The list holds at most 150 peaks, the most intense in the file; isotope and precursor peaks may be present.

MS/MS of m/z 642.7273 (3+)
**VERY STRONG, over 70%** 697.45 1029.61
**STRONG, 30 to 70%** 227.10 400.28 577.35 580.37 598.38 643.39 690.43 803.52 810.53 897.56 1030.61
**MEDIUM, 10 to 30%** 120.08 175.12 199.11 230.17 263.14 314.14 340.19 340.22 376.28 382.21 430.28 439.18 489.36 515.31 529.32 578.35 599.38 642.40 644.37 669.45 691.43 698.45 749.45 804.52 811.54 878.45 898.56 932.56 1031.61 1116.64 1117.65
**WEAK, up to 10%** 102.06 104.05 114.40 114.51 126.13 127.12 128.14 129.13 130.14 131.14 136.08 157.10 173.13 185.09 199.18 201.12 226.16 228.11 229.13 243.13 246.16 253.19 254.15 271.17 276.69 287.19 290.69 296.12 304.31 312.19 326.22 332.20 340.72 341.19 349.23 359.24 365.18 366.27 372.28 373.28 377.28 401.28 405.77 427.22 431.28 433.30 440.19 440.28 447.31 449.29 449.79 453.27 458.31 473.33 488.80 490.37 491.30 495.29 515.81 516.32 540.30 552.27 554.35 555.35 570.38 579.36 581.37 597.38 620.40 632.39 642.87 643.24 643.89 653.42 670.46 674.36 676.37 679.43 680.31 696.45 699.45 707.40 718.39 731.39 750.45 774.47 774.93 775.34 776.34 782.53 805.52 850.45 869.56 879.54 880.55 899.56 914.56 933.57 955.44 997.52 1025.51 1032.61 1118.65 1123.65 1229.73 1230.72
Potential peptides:
  [TMT6plex]-GIPTVLSPELLFALAR - 99%
Mods: a TMT 6/10/11-plex tag on the N-terminus
Precursor error: +2.5 ppm
Intensity explained: 72%
Bond coverage: 14 of 15
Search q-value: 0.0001
Precursor neutral mass: 1925.160 Da
Labelled peaks: 697.45 b5 | 1029.61 y9 | 577.35 y5 | 598.38 b4 | 400.28 b2 | 227.10 PE internal | 1030.61 y9 isotope | 690.43 y6 | 803.52 y7 | 897.56 b7 | 580.37 b4-H2O | 810.53 b6 | 1116.64 y10 | 698.45 b5 isotope | 932.56 y8 | 669.45 a5 | 340.19 PEL internal | 430.28 y4 | 1117.65 y10 isotope | 175.12 y1 | 515.31 y9++ | 199.11 PT internal | 120.08 immonium F | 804.52 y7 isotope | 578.35 y5 isotope | 691.43 y6 isotope | 898.56 b7 isotope | 599.38 b4 isotope | 811.54 b6 isotope | 314.14 SPE internal | 230.17 intact tag | 1031.61 y9 2nd isotope | 129.13 reporter ion | 128.14 reporter ion | 372.28 a2 | 201.12 TV internal | 359.24 y3 | 933.57 y8 isotope | 127.12 reporter ion | 246.16 y2 | 581.37 b4-H2O isotope | 130.14 reporter ion | 126.13 reporter ion | 131.14 reporter ion | 879.54 b7-H2O | 1229.73 y11 | 670.46 a5 isotope | 515.81 y9++ isotope | 699.45 b5 2nd isotope | 679.43 b5-H2O | 453.27 PELL internal | 401.28 b2 isotope | 185.09 SP internal | 1123.65 b9 | 157.10 SP-CO internal | 427.22 LSPE internal | 1118.65 y10 2nd isotope | 287.19 b1 | 243.13 EL internal | 805.52 y7 2nd isotope | 431.28 y4 isotope | 332.20 LFA internal | 869.56 a7 | 516.32 y9++ 2nd isotope | 228.11 PE internal isotope | 341.19 PEL internal isotope | 102.06 immonium E | 880.55 b7-H2O isotope | 899.56 b7 2nd isotope | 782.53 a6 | 312.19 IPT internal | 373.28 a2 isotope | 173.13 TV-CO internal | 914.56 y8-H2O | 229.13 y2-NH3 | 296.12 SPE-H2O internal | 570.38 a4 | 1032.61 y9 3rd isotope

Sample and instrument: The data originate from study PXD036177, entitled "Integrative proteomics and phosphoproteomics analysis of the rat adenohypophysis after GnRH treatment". Biological source: Rattus norvegicus. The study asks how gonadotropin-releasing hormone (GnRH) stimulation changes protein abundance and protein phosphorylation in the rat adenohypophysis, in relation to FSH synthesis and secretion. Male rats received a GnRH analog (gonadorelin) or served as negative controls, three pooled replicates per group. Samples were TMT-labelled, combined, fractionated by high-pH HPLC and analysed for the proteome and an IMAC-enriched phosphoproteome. The sample: material: adenohypophysis; multiplexed conditions: negative control and GnRH (gonadorelin) treated. The protease used was trypsin. The instrument in this experiment was Q Exactive HF; ions were fragmented by HCD.